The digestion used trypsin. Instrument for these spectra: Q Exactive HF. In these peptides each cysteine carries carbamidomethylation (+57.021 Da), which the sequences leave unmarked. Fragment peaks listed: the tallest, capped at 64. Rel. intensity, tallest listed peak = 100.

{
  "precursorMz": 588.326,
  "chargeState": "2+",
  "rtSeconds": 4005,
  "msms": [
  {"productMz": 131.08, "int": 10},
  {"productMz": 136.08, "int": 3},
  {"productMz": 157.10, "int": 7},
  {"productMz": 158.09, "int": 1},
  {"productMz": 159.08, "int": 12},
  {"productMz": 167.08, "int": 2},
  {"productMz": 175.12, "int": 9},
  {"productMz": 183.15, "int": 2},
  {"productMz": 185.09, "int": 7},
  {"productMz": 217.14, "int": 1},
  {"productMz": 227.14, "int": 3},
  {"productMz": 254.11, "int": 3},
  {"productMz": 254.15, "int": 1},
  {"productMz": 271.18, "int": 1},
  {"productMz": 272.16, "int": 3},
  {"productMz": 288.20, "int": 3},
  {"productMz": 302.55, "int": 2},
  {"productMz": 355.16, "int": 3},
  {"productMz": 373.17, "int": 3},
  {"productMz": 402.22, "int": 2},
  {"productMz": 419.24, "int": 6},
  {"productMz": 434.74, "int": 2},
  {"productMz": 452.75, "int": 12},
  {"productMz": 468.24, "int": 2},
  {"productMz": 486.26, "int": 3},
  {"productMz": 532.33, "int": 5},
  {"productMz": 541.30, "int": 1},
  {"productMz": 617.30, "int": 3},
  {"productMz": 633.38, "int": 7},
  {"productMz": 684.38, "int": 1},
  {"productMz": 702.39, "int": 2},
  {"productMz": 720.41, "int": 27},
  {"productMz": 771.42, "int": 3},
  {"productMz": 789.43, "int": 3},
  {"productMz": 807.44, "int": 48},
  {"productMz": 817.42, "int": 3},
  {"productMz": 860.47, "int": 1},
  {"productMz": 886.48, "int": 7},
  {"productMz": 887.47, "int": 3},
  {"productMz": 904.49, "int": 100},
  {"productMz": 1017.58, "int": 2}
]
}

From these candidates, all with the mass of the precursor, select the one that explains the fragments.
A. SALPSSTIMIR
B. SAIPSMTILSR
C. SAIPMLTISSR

Option A: SALPSSTIMIR. The b and y ions that match come to 12 for A, 8 for B and 7 for C.

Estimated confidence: 99%
Fragment ions: {"y1": 175.12, "y2": 288.20, "y3": 419.24, "y4": 532.33, "y5": 633.38, "y6": 720.41, "y7": 807.44, "y8": 904.49, "y8++": 452.75, "y9": 1017.58, "b2": 159.08, "b3": 272.16, "y1-NH3": 158.09, "y2-NH3": 271.18, "y3-NH3": 402.22, "y6-H2O": 702.39, "y7-H2O": 789.43, "y8-H2O": 886.48, "y8-NH3": 887.47, "b3-H2O": 254.15, "a2": 131.08, "PS-CO internal": 157.10, "PS-H2O internal": 167.08, "PS internal": 185.09, "PSST internal": 373.17, "PSSTI internal": 486.26, "PSSTIM internal": 617.30}